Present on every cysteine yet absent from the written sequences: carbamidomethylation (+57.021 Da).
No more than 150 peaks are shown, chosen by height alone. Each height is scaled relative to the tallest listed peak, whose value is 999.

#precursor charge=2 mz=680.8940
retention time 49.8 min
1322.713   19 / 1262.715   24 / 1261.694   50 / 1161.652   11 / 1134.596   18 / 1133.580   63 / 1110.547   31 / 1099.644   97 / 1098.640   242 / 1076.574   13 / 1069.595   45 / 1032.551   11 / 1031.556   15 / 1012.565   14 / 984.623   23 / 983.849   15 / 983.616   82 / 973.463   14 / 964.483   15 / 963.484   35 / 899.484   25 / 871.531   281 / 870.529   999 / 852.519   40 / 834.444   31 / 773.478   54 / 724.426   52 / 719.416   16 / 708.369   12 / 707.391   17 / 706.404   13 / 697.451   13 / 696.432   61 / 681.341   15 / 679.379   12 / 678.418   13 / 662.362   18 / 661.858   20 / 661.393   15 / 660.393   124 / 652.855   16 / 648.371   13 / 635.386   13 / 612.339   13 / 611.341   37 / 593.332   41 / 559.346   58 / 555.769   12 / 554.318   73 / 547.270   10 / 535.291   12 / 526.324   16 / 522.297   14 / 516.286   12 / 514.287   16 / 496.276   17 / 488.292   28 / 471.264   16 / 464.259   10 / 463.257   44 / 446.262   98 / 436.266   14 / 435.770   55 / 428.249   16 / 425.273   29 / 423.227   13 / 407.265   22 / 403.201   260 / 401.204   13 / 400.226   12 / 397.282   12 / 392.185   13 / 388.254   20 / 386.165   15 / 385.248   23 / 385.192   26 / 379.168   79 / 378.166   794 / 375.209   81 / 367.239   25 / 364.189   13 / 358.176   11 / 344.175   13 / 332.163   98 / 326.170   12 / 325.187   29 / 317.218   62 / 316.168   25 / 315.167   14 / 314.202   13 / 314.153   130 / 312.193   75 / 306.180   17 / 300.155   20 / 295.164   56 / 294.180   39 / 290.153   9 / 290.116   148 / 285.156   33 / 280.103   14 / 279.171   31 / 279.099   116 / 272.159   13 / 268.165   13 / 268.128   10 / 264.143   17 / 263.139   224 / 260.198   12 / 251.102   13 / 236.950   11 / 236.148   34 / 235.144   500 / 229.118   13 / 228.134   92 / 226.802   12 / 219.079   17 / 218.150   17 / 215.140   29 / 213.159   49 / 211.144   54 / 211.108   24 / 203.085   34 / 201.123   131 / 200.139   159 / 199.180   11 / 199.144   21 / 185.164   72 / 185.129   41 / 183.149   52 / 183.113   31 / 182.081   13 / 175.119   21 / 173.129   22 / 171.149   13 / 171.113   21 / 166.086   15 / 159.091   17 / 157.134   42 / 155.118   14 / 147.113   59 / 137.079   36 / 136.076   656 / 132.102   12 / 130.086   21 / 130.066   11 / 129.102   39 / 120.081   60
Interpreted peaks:
147.113 y1
260.198 y2
317.218 y3
446.262 y4
559.346 y5
660.393 y6
773.478 y7
870.529 y8
435.770 y8++
983.616 y9
1098.640 y10
1261.694 y11
263.139 b2
378.166 b3
129.102 y1-H2O
130.086 y1-NH3
428.249 y4-H2O
852.519 y8-H2O
235.144 a2
171.113 internal GL
183.149 internal IP-CO
201.123 internal DI-CO
211.144 internal IP
215.140 internal LT
229.118 internal DI
251.102 internal YD-CO
279.099 internal YD
294.180 internal PLT-H2O
300.155 internal LEG
312.193 internal PLT
326.170 internal DIP
401.204 internal TLEG
425.273 internal IPLT
554.318 internal PLTLE
611.341 internal PLTLEG
136.076 imm. Y
137.079 imm. Y isotope
236.148 a2 isotope
264.143 b2 isotope
280.103 internal YD isotope
379.168 b3 isotope
612.339 internal PLTLEG isotope
661.393 y6 isotope
871.531 y8 isotope
984.623 y9 isotope
1099.644 y10 isotope
Sequences that fit:
1. VYDIPLTLEGLK (confidence 99%)
Modified residues: none; Formula: C64H105N13O19; Precursor mass error: +6.2 ppm; Intensity explained: 65%; Bond coverage: 11 of 11; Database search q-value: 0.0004

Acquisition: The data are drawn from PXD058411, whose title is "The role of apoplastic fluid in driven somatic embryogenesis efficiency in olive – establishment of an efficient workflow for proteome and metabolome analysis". Origin (species): Olea europaea subsp. europaea. The sample: strain: cultivar Galega vulgar, embryogenic line; material: conditioned culture medium (secretome). The proteins had been digested by trypsin. Measurements were performed with Orbitrap Exploris 240 as the instrument.